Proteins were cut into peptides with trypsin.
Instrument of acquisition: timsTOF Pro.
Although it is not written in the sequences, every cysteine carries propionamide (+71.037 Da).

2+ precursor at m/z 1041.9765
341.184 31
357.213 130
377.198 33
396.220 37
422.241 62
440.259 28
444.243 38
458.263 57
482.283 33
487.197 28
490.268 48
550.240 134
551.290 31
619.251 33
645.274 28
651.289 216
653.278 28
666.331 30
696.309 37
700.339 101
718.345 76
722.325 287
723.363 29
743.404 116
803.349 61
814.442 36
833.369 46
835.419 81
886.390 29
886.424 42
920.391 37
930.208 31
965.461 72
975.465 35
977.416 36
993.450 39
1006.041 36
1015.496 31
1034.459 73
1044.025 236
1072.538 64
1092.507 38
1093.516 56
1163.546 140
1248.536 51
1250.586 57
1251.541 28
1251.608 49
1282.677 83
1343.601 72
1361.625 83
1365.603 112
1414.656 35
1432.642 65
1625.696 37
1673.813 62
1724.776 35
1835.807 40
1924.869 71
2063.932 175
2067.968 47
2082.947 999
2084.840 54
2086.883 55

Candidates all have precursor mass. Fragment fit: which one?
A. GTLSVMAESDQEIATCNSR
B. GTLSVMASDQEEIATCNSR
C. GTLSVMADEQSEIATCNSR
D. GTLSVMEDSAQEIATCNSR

It's D: GTLSVMEDSAQEIATCNSR. How many b and y ions does each candidate match? 12 for A, 12 for B, 11 for C and 18 for D.

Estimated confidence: firm
Peak annotations: b4-H2O at 341.184; b5 at 458.263; y4 at 550.240; y5 at 651.289; b7-H2O at 700.339; b7 at 718.345; y6 at 722.325; b8 at 833.369; y7 at 835.419; b9 at 920.391; y9 at 1092.507; y10 at 1163.546; b12 at 1248.536; y11 at 1250.586; b13-H2O at 1343.601; b13 at 1361.625; y12 at 1365.603; b14-H2O at 1414.656; b14 at 1432.642; y14 at 1625.696; y15 at 1724.776; y17 at 1924.869; parent at 2082.947